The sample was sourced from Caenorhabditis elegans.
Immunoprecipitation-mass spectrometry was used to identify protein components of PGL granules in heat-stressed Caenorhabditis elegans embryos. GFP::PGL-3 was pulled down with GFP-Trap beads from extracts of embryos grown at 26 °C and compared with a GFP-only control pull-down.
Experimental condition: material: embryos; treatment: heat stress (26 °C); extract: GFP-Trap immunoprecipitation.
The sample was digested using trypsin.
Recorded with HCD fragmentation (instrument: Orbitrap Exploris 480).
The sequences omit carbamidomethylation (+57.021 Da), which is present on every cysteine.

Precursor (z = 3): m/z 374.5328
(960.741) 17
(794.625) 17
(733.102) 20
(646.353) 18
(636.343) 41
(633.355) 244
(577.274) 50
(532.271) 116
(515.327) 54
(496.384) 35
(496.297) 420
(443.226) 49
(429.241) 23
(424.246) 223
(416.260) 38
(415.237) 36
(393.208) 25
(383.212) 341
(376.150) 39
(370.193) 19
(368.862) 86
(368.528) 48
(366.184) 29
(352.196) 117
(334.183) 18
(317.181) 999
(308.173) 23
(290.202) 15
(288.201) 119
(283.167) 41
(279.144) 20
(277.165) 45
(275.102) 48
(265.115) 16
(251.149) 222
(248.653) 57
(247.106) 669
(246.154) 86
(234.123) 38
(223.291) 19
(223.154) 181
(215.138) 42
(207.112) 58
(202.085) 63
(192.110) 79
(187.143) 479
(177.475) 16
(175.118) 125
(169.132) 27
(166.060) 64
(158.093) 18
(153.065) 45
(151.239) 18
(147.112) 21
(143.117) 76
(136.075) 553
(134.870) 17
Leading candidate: [Glu->pyro-Glu]-EYTIHIHAR 0.65; else something else 0.35
Explained peaks:
(960.741) 17 <?>
(794.625) 17 <?>
(733.102) 20 <?>
(646.353) 18 <?>
(636.343) 41 <?>
(633.355) 244 <y5>
(577.274) 50 <?>
(532.271) 116 <?>
(515.327) 54 <?>
(496.384) 35 <?>
(496.297) 420 <y4>
(443.226) 49 <?>
(429.241) 23 <?>
(424.246) 223 <y7(2+)>
(416.260) 38 <?>
(415.237) 36 <y7-H2O(2+)>
(393.208) 25 <?>
(383.212) 341 <y3>
(376.150) 39 <b3>
(370.193) 19 <b6(2+)>
(368.862) 86 <?>
(368.528) 48 <precursor-H2O(3+)>
(366.184) 29 <y3-NH3>
(352.196) 117 <int TIH>
(334.183) 18 <int TIH-H2O>
(317.181) 999 <y5(2+)>
(308.173) 23 <?>
(290.202) 15 <?>
(288.201) 119 <?>
(283.167) 41 <y7(3+)>
(279.144) 20 <?>
(277.165) 45 <?>
(275.102) 48 <b2>
(265.115) 16 <int YT>
(251.149) 222 <int IH>
(248.653) 57 <y4(2+)>
(247.106) 669 <a2>
(246.154) 86 <y2>
(234.123) 38 <?>
(223.291) 19 <?>
(223.154) 181 <int IH-CO>
(215.138) 42 <int TI>
(207.112) 58 <?>
(202.085) 63 <?>
(192.110) 79 <y3(2+)>
(187.143) 479 <int TI-CO>
(177.475) 16 <?>
(175.118) 125 <y1>
(169.132) 27 <?>
(166.060) 64 <?>
(158.093) 18 <y1-NH3>
(153.065) 45 <?>
(151.239) 18 <?>
(147.112) 21 <?>
(143.117) 76 <?>
(136.075) 553 <immonium Y>
(134.870) 17 <?>